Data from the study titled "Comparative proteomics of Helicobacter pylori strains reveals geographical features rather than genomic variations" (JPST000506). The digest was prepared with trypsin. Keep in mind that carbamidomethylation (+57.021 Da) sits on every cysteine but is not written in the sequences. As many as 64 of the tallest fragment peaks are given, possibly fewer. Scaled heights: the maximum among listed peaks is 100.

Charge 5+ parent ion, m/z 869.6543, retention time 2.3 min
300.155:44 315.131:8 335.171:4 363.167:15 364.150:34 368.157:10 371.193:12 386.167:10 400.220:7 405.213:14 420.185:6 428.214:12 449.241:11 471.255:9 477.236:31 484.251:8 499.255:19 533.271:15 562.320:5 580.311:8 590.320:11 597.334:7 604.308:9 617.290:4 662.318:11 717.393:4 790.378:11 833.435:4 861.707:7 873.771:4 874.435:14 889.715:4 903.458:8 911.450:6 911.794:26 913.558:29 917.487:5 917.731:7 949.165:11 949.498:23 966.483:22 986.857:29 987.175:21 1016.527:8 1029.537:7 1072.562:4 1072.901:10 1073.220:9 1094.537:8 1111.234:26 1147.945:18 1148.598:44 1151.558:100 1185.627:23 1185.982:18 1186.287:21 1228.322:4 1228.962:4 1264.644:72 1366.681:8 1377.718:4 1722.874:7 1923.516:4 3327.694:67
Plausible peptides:
1. ADIAGAYQIINQQLLLNEFSHLTYANREEDLGLEGLRR: 0.90
Elemental formula: C191H303N55O61
Calculated monoisotopic mass: 4343.2298 Da
Precursor mass error: +1.2 ppm
Intensity explained: 38%
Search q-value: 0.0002
Residues whose order the peaks leave open: A1-I3, N11-Q12, N17-D30, L31-R38
Peak assignments: y_8 (913.558) | y_22^3 (873.771) | y_23^2 (1366.681) | y_23^3 (911.450) | y_24^3 (949.165) | y_25^3 (986.857) | y_26^3 (1029.537) | y_29^3 (1147.945) | y_30^3 (1185.627) | y_31^3 (1228.322) | y_32^2 (1923.516) | b_3 (300.155) | b_4 (371.193) | b_5 (428.214) | b_6 (499.255) | b_7 (662.318) | b_8 (790.378) | b_9 (903.458) | b_10 (1016.527) | a_5 (400.220) | a_6 (471.255) | internal AYQ (363.167) | internal EFS (364.150) | internal YQI (405.213) | internal GAYQ (420.185) | internal LTYA (449.241) | internal INQQ (484.251) | y_24^3 isotope (949.498)